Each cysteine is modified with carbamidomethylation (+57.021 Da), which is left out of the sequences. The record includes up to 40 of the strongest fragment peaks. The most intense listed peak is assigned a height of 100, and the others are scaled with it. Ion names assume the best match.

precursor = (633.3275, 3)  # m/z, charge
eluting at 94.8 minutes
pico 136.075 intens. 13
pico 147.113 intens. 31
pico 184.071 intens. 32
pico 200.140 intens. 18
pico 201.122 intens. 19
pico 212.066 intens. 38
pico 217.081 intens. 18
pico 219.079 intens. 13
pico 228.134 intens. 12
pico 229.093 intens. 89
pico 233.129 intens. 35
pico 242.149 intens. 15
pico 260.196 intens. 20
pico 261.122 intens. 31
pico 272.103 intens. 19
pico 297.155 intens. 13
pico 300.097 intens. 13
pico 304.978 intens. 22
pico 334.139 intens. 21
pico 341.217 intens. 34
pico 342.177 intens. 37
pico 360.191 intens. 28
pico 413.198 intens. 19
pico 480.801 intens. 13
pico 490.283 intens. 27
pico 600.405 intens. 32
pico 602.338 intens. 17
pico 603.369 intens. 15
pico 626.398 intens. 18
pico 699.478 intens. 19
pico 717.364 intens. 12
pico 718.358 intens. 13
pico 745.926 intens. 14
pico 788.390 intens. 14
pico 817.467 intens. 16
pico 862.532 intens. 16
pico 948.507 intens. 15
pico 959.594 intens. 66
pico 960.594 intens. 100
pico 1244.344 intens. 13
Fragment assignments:
* 147.11 = y1 +K
* 490.28 = y4 +SIE(+14.02)
* 603.37 = y5 +I
* 817.47 = y7 +DV
* 948.51 = y8 +M
* 217.08 = b2 +TD
* 413.20 = b4-18
Proposed sequence: TDLTFPAGFMDVISIE(+14.02)K (tentative, 40%)
Neutral mass: 1896.961 Da

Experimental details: Digestion protease: trypsin. Precursors were fragmented using HCD; instrument: Q Exactive HF-X.